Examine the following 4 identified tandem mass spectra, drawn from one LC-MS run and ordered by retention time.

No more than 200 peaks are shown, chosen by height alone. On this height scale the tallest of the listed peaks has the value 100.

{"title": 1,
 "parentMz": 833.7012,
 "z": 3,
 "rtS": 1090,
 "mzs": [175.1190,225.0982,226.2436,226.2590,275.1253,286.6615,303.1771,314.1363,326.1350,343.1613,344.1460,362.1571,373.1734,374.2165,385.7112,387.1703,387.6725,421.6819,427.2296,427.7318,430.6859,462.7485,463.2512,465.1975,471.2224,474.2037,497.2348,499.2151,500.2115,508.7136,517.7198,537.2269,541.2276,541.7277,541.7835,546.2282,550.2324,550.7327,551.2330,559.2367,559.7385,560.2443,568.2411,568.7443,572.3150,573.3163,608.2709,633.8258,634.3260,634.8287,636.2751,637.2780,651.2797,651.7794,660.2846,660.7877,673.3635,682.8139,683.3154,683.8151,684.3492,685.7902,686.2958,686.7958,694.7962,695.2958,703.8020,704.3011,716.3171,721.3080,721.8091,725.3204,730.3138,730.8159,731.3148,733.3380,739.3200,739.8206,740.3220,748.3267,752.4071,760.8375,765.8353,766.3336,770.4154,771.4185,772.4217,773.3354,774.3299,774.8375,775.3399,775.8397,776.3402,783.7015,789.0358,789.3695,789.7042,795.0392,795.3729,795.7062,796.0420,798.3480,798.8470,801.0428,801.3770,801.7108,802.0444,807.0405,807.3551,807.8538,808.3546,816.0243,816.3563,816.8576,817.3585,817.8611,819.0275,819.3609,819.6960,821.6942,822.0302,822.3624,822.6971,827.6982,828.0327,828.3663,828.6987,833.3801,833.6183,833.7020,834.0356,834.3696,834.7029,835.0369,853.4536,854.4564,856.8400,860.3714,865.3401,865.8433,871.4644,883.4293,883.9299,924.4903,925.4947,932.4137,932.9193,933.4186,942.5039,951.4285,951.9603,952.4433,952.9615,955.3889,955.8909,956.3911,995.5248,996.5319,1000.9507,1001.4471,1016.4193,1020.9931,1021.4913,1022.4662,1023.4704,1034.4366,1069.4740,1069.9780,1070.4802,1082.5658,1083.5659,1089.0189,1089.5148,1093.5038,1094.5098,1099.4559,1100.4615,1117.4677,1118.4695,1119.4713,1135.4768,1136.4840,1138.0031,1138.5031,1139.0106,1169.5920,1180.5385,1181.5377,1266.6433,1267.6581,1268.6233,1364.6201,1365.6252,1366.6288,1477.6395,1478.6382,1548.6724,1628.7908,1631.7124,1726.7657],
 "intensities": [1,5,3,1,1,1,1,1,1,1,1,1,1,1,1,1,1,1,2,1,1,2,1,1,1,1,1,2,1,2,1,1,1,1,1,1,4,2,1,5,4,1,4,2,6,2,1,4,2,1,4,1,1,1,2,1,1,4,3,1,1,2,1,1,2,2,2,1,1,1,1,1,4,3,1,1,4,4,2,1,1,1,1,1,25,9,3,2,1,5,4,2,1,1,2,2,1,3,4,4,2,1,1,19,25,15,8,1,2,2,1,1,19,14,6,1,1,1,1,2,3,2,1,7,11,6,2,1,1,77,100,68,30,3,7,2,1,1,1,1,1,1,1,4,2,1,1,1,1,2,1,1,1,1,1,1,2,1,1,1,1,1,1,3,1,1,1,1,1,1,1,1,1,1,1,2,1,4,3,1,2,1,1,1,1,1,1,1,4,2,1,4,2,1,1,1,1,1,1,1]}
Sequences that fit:
1) HSHHHHSSSTPSSAAT(+79.97)PTPTAGAR 99%
Peak identities:
mz,ion
175.1190,y1
225.0982,b2
275.1253,internal HH
286.6615,y6²⁺
303.1771,y3
343.1613,internal PSSA
344.1460,b3-H2O
362.1571,b3
373.1734,internal SSTP
374.2165,y4
385.7112,y8²⁺
387.1703,b6²⁺
387.6725,b6²⁺ isotope
421.6819,b7-H2O²⁺
427.2296,y9-H3PO4²⁺
427.7318,y9-H3PO4²⁺ isotope
430.6859,b7²⁺
462.7485,y10-H3PO4²⁺
463.2512,y10-H3PO4²⁺ isotope
465.1975,b8-H2O²⁺
471.2224,a4
474.2037,b8²⁺
499.2151,b4
508.7136,b9-H2O²⁺
517.7198,b9²⁺
541.7835,y12-H3PO4²⁺
559.2367,b10-H2O²⁺
559.7385,b10-H2O²⁺ isotope
560.2443,b10-H2O²⁺ 2nd isotope
568.2411,b10²⁺
568.7443,b10²⁺ isotope
572.3150,y6
573.3163,y6 isotope
633.8258,y14-H3PO4²⁺
634.3260,y14-H3PO4²⁺ isotope
634.8287,y14-H3PO4²⁺ 2nd isotope
636.2751,b5
637.2780,b5 isotope
651.2797,b12-H2O²⁺
651.7794,b12-H2O²⁺ isotope
660.2846,b12²⁺
660.7877,b12²⁺ isotope
673.3635,y7
682.8139,y14²⁺
683.3154,y14²⁺ isotope
683.8151,y14²⁺ 2nd isotope
684.3492,y15-H3PO4²⁺
694.7962,b13-H2O²⁺
695.2958,b13-H2O²⁺ isotope
703.8020,b13²⁺
704.3011,b13²⁺ isotope
730.3138,b14-H2O²⁺
730.8159,b14-H2O²⁺ isotope
731.3148,b14-H2O²⁺ 2nd isotope
733.3380,y15²⁺
739.3200,b14²⁺
739.8206,b14²⁺ isotope
740.3220,b14²⁺ 2nd isotope
752.4071,y8-H2O
765.8353,b15-H2O²⁺
766.3336,b15-H2O²⁺ isotope
770.4154,y8
771.4185,y8 isotope
772.4217,y8 2nd isotope
773.3354,b6
774.8375,b15²⁺
775.3399,b15²⁺ isotope
775.8397,b15²⁺ 2nd isotope
776.3402,b15²⁺ 3rd isotope
801.0428,p-H3PO4³⁺
801.3770,p-H3PO4³⁺ isotope
801.7108,p-H3PO4³⁺ 2nd isotope
802.0444,p-H3PO4³⁺ 3rd isotope
816.3563,b16-H3PO4²⁺
816.8576,b16-H3PO4²⁺ isotope
817.3585,b16-H3PO4²⁺ 2nd isotope
817.8611,b16-H3PO4²⁺ 3rd isotope
827.6982,p-H2O³⁺
828.0327,p-H2O³⁺ isotope
828.3663,p-H2O³⁺ 2nd isotope
828.6987,p-H2O³⁺ 3rd isotope
833.7020,p³⁺
834.0356,p³⁺ isotope
834.3696,p³⁺ 2nd isotope
834.7029,p³⁺ 3rd isotope
853.4536,y9-H3PO4
854.4564,y9-H3PO4 isotope
860.3714,b7
865.3401,b16²⁺
865.8433,b16²⁺ isotope
883.4293,y19-H3PO4²⁺
883.9299,y19-H3PO4²⁺ isotope
924.4903,y10-H3PO4
925.4947,y10-H3PO4 isotope
932.4137,y19²⁺
932.9193,y19²⁺ isotope
933.4186,y19²⁺ 2nd isotope
951.4285,y9
951.9603,y20-H3PO4²⁺
955.3889,b18-H2O²⁺
955.8909,b18-H2O²⁺ isotope
956.3911,b18-H2O²⁺ 2nd isotope
995.5248,y11-H3PO4
996.5319,y11-H3PO4 isotope
1000.9507,y20²⁺
1001.4471,y20²⁺ isotope
1016.4193,b9-H2O
1022.4662,y10
1023.4704,y10 isotope
1034.4366,b9
1069.4740,y21²⁺
1069.9780,y21²⁺ isotope
1070.4802,y21²⁺ 2nd isotope
1082.5658,y12-H3PO4
1083.5659,y12-H3PO4 isotope
1089.0189,y22-H3PO4²⁺
1089.5148,y22-H3PO4²⁺ isotope
1093.5038,y11
1094.5098,y11 isotope
1117.4677,b10-H2O
1118.4695,b10-H2O isotope
1119.4713,b10-H2O 2nd isotope
1135.4768,b10
1136.4840,b10 isotope
1138.0031,y22²⁺
1138.5031,y22²⁺ isotope
1139.0106,y22²⁺ 2nd isotope
1169.5920,y13-H3PO4
1180.5385,y12
1181.5377,y12 isotope
1266.6433,y14-H3PO4
1364.6201,y14
1365.6252,y14 isotope
1366.6288,y14 2nd isotope
1477.6395,b14
1478.6382,b14 isotope
1548.6724,b15
1628.7908,y18-H3PO4
1631.7124,b16-H3PO4
1726.7657,y18

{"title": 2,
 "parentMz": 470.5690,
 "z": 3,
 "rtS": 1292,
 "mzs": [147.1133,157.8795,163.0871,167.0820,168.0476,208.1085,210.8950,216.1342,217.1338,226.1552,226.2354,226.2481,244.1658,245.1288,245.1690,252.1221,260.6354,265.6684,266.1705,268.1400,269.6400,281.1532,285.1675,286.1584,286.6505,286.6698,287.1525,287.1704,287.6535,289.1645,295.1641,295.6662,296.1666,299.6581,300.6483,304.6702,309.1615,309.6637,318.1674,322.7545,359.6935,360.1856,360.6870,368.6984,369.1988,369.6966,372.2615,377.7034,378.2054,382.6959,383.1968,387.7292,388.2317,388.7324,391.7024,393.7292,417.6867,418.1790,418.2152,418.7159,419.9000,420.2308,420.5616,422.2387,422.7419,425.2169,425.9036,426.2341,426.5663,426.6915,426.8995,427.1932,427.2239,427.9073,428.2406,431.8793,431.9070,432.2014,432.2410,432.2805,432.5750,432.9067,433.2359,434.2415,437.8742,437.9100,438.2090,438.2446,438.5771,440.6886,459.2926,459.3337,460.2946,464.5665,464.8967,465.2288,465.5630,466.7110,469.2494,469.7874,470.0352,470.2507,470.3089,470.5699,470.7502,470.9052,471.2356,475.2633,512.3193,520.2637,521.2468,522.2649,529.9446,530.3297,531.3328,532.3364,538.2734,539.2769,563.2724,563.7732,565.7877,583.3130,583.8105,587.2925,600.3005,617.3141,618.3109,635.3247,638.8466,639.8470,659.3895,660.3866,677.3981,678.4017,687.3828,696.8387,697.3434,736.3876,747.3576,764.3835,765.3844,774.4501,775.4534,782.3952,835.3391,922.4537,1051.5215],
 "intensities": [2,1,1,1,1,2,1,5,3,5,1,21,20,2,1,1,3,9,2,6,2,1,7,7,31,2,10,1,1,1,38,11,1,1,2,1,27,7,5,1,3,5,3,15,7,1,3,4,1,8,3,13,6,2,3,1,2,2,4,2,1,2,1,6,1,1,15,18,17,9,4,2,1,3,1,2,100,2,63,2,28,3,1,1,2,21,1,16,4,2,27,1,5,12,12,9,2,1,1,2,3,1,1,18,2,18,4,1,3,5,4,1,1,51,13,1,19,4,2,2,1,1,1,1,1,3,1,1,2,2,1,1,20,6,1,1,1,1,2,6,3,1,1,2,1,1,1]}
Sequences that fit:
1) QRPSS(+79.97)PFASKPK 95%
Peak identities:
mz,ion
147.1133,y1
226.1552,y2-H2O
244.1658,y2
245.1690,y2 isotope
265.6684,y5²⁺
266.1705,y5²⁺ isotope
268.1400,b2-NH3
269.6400,b5-H3PO4²⁺
285.1675,b2
287.1704,internal ASK
318.1674,b6-H3PO4²⁺
372.2615,y3
387.7292,y7²⁺
388.2317,y7²⁺ isotope
388.7324,y7²⁺ 2nd isotope
391.7024,b7-H3PO4²⁺
422.2387,y8-H3PO4²⁺
422.7419,y8-H3PO4²⁺ isotope
427.2239,b8-H3PO4²⁺
434.2415,internal FASK
437.9100,p-H3PO4³⁺
438.2446,p-H3PO4³⁺ isotope
438.5771,p-H3PO4³⁺ 2nd isotope
440.6886,b7²⁺
459.2926,y4
460.2946,y4 isotope
464.5665,p-H2O³⁺
464.8967,p-NH3³⁺
465.2288,p-NH3³⁺ isotope
465.5630,p-NH3³⁺ 2nd isotope
470.5699,p³⁺
470.9052,p³⁺ isotope
471.2356,p³⁺ 2nd isotope
512.3193,y5-H2O
530.3297,y5
531.3328,y5 isotope
532.3364,y5 2nd isotope
538.2734,b5-H3PO4
539.2769,b5-H3PO4 isotope
563.2724,y10²⁺
563.7732,y10²⁺ isotope
583.3130,b11-H3PO4²⁺
583.8105,b11-H3PO4²⁺ isotope
635.3247,b6-H3PO4
659.3895,y6-H2O
660.3866,y6-H2O isotope
677.3981,y6
678.4017,y6 isotope
774.4501,y7
775.4534,y7 isotope
782.3952,b7-H3PO4

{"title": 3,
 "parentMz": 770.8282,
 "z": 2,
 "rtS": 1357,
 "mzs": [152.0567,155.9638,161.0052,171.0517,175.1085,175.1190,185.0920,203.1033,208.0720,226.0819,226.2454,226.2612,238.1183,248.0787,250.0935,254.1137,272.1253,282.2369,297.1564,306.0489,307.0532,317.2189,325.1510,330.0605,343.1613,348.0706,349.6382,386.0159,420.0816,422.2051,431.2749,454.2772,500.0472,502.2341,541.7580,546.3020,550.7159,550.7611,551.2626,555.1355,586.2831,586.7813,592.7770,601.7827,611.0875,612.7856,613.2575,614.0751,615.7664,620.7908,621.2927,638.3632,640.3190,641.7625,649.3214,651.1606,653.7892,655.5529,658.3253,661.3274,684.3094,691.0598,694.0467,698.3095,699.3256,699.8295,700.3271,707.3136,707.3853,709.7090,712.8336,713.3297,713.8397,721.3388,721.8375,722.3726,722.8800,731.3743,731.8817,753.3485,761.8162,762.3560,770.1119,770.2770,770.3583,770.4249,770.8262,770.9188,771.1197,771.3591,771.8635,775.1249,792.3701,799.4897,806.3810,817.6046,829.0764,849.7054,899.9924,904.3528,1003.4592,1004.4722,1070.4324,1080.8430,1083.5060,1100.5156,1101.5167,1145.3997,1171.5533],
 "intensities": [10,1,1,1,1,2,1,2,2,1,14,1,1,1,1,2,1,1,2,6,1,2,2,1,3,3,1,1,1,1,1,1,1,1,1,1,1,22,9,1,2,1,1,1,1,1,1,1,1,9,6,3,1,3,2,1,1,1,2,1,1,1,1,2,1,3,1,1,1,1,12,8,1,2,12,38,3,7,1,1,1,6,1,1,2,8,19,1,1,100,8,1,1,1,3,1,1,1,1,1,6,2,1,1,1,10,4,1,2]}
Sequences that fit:
1) TTS(+79.97)APPNMDDQKR 98%
Peak identities:
mz,ion
175.1085,a2
175.1190,y1
185.0920,b2-H2O
203.1033,b2
272.1253,b3-H3PO4
343.1613,b4-H3PO4
431.2749,y3
502.2341,y8²⁺
541.7580,y9-H2O²⁺
546.3020,y4
550.7611,y9²⁺
551.2626,y9²⁺ isotope
586.2831,y10²⁺
586.7813,y10²⁺ isotope
620.7908,y11-H3PO4²⁺
621.2927,y11-H3PO4²⁺ isotope
661.3274,y5
721.8375,p-H3PO4²⁺
761.8162,p-H2O²⁺
770.8262,p²⁺
792.3701,y6
1003.4592,y8
1083.5060,y9-NH3
1100.5156,y9
1101.5167,y9 isotope
1171.5533,y10

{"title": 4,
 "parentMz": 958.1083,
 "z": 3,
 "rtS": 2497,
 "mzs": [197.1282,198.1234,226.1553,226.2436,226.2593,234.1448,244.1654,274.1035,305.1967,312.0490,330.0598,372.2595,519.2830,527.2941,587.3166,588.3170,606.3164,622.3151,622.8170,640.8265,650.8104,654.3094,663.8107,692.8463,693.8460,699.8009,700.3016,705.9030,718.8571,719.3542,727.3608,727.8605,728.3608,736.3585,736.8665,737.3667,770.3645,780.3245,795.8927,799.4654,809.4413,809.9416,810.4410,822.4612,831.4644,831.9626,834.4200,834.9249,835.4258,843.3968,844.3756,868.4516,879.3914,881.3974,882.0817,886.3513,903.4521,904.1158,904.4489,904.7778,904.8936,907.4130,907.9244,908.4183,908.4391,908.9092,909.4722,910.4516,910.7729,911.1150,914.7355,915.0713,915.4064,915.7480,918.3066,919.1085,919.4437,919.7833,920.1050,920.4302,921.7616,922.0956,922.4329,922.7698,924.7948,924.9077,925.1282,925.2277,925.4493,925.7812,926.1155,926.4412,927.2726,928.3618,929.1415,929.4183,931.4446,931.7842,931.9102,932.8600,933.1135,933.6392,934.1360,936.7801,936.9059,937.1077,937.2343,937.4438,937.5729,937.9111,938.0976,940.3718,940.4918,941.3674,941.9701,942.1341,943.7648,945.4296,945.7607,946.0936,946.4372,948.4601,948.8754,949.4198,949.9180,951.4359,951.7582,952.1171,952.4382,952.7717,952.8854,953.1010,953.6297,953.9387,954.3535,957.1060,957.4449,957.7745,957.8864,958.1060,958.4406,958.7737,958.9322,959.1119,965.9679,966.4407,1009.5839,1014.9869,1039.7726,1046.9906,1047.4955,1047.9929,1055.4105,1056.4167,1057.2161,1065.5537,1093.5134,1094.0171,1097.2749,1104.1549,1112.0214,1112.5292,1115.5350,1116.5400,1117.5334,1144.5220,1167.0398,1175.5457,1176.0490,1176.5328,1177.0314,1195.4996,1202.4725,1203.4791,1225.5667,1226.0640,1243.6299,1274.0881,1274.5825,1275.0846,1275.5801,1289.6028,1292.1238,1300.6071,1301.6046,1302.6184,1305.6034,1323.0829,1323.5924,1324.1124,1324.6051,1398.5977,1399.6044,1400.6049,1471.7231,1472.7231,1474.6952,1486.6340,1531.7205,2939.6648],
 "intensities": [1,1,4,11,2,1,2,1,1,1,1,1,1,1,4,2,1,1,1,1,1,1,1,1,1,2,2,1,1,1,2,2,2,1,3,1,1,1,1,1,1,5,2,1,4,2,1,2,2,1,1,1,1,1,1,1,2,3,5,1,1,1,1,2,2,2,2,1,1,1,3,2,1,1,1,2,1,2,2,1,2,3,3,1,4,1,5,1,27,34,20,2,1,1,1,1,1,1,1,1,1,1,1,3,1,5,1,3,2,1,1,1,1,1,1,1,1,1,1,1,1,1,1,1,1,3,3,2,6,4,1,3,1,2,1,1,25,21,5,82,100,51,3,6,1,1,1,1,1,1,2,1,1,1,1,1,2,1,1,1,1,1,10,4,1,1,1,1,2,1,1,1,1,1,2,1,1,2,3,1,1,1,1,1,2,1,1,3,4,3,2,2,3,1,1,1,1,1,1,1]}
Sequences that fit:
1) KS(+79.97)QVQESVSNDTM(+15.99)VKPDSSTTPTPGR 90%
Peak identities:
mz,ion
198.1234,b2-H3PO4
527.2941,y5
622.3151,y12²⁺
622.8170,y12²⁺ isotope
736.3585,y14-H2O²⁺
736.8665,y14-NH3²⁺
737.3667,y14-NH3²⁺ isotope
780.3245,b6
795.8927,y15²⁺
868.4516,b8-H3PO4
879.3914,b15²⁺
903.4521,y9
915.4064,y25³⁺
915.7480,y25³⁺ isotope
925.4493,p-H3PO4³⁺
925.7812,p-H3PO4³⁺ isotope
926.1155,p-H3PO4³⁺ 2nd isotope
945.4296,y18-NH3²⁺
952.1171,p-H2O³⁺
952.4382,p-NH3³⁺
952.7717,p-NH3³⁺ isotope
953.1010,p-NH3³⁺ 2nd isotope
953.9387,y18²⁺
958.1060,p³⁺
958.4406,p³⁺ isotope
958.7737,p³⁺ 2nd isotope
959.1119,p³⁺ 3rd isotope
966.4407,b8
1046.9906,y20²⁺
1047.4955,y20²⁺ isotope
1047.9929,y20²⁺ 2nd isotope
1115.5350,y11
1116.5400,y11 isotope
1167.0398,y22-NH3²⁺
1175.5457,y22²⁺
1176.0490,y22²⁺ isotope
1243.6299,y12
1300.6071,b25-H3PO4²⁺
1471.7231,y14-H2O
1472.7231,y14-NH3
1531.7205,b14-H3PO4

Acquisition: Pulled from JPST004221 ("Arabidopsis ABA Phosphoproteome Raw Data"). Source organism: Arabidopsis thaliana. Recorded for this sample: strain: Col-0; genotype: wild type; material: shoot; treatment: abscisic acid (ABA); dose: 50 µM; time: 90 min; extract: phosphopeptide enrichment (HAMMOC). Digestion of the proteins employed trypsin. Recorded with HCD fragmentation (instrument: Q Exactive).